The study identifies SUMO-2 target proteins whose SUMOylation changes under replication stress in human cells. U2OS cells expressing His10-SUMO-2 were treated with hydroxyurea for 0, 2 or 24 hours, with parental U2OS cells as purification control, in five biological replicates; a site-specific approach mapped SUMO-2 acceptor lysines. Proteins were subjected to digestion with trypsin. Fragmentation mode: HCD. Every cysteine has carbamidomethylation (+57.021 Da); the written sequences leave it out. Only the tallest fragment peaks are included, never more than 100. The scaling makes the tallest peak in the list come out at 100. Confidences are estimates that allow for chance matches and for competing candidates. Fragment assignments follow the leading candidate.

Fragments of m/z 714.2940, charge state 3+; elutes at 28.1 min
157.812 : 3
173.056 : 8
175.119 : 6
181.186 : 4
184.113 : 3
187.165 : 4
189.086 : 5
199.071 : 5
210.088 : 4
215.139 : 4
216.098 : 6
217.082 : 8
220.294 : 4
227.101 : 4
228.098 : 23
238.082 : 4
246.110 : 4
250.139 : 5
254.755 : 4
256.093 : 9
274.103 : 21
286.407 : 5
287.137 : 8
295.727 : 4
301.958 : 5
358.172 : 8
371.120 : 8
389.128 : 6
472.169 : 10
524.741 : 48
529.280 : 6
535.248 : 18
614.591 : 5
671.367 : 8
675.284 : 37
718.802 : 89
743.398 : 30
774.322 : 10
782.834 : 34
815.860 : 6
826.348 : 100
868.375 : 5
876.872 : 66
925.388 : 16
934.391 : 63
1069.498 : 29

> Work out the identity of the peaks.
175.119 [y1], 524.741 [y8^2], 675.284 [y11^2], 718.802 [y12^2], 782.834 [y13^2], 826.348 [y14^2], 876.872 [y15^2], 934.391 [y16^2], 173.056 [b2], 274.103 [b3], 389.128 [b4], 287.137 [y2-NH3], 774.322 [y13-NH3^2], 925.388 [y16-H2O^2], 256.093 [b3-H2O], 371.120 [b4-H2O], 472.169 [b5-H2O], 246.110 [a3], 189.086 [internal-TS], 199.071 [internal-TD-H2O], 216.098 [internal-SQ], 217.082 [internal-TD]

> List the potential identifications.
DGTDTSQSGEDGGCWQRER (prob. 99%)

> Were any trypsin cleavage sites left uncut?
Yes, 1: after R17.

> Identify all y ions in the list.
y1, y8, y11, y12, y13, y14, y15 and y16.

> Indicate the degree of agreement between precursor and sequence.
The calculated m/z comes out at 714.2910, for an error of +4.2 ppm.

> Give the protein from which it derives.
Bromodomain-containing protein 7 (BRD7, Q9NPI1), residues 258 to 276.